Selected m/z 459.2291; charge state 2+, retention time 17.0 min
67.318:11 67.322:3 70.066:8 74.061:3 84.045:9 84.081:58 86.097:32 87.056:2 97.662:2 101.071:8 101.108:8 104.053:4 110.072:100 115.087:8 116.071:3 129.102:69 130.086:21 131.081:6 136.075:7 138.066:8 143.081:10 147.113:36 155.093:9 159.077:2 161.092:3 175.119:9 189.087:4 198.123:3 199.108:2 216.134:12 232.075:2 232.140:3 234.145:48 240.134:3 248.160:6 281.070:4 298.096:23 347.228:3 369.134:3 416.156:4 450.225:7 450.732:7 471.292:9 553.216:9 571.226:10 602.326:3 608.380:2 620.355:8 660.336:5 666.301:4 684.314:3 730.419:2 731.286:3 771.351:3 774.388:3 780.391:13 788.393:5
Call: HC(cam)ATTISK, very high, 99%
Chemical formula: C37H64N12O13S
Mass error: -0.0 ppm
Matched intensity: 72%
Bonds covered: 6 of 7
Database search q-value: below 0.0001
Protein: Nck-associated protein 1-like (NCKAP1L, P55160)
Location: 631-638
Protein's organism: Homo sapiens
Precursor neutral mass: 916.444 Da
Residues the ladder does not order: none
Labelled peaks: [(74.061, "imm. T"), (84.081, "imm. K-NH3"), (86.097, "imm. L/I"), (101.108, "imm. K"), (110.072, "imm. H"), (129.102, "y1-H2O"), (130.086, "y1-NH3"), (147.113, "y1"), (216.134, "y2-H2O"), (232.075, "internal C(cam)A"), (234.145, "y2"), (298.096, "b2"), (347.228, "y3"), (369.134, "b3"), (450.225, "precursor-H2O²⁺"), (553.216, "b5-H2O"), (571.226, "b5"), (620.355, "y6"), (666.301, "b6-H2O"), (684.314, "b6"), (771.351, "b7"), (780.391, "y7")]

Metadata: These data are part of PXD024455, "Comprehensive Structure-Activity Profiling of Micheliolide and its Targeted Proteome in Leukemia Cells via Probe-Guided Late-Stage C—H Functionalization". Source species: Homo sapiens. Conditions of this sample: strain: M9-ENL1; material: cell lysate; extract: neutravidin pull-down with biotinylated micheliolide probe. The peptides come from proteins digested with trypsin. Acquired on Q Exactive Plus with HCD.